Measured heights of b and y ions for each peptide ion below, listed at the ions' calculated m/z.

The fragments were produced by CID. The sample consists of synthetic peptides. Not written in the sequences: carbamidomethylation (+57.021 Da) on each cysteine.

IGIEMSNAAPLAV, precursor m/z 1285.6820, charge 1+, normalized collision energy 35
399.260   2 = y4
413.239   1 = b4
470.297   2 = y5
655.377   1 = y7
745.355   4 = b7
816.392   18 = b8
887.429   100 = b9
984.482   7 = b10
1097.566   37 = b11
1168.603   53 = b12
1172.598   3 = y12

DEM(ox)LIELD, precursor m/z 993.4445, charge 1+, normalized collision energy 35
392.112   4 = b3
489.255   1 = y4
505.196   10 = b4
618.280   21 = b5
747.323   32 = b6
749.375   3 = y6
860.407   100 = b7
878.418   5 = y7

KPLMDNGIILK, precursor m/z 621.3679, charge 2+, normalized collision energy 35
226.155   8 = b2
260.197   17 = y2
339.239   4 = b3
373.281   31 = y3
452.252   2 = y8(2+)
470.280   10 = b4
486.365   4 = y4
491.773   4 = b9(2+)
543.386   4 = y5
548.315   2 = b10(2+)
557.320   100 = y10(2+)
585.307   29 = b5
657.429   42 = y6
772.456   17 = y7
869.455   25 = b8
903.497   42 = y8
982.539   44 = b9
1016.581   33 = y9
1095.623   42 = b10
1113.634   50 = y10

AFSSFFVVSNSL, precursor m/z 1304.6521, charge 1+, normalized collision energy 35
519.277   3 = y5
540.245   2 = b5
618.346   6 = y6
687.314   6 = b6
765.414   6 = y7
786.382   34 = b7
885.451   55 = b8
912.483   2 = y8
972.483   15 = b9
999.515   3 = y9
1086.526   25 = b10
1173.557   100 = b11
1233.615   1 = y11

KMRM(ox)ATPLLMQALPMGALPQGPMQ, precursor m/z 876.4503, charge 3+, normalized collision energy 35
375.170   4 = y3
432.191   8 = y4
473.254   3 = b8(2+)
529.796   4 = b9(2+)
560.250   1 = y5
563.279   2 = b4
595.316   9 = b10(2+)
634.316   2 = b5
657.302   46 = y6
659.346   13 = b11(2+)
694.864   18 = b12(2+)
735.364   5 = b6
751.406   74 = b13(2+)
770.387   10 = y7
799.933   5 = b14(2+)
832.417   4 = b7
841.424   6 = y8
865.453   8 = b15(2+)
893.964   1 = b16(2+)
898.445   4 = y9
929.482   16 = b17(2+)
945.501   3 = b8
986.024   100 = b18(2+)
1029.486   1 = y10
1034.551   5 = b19(2+)
1058.585   2 = b9
1098.580   36 = b20(2+)
1126.538   42 = y11
1175.617   2 = b22(2+)
1184.604   4 = y22(2+)
1239.622   4 = y12
1241.137   11 = b23(2+)
1310.660   3 = y13
1438.718   3 = y14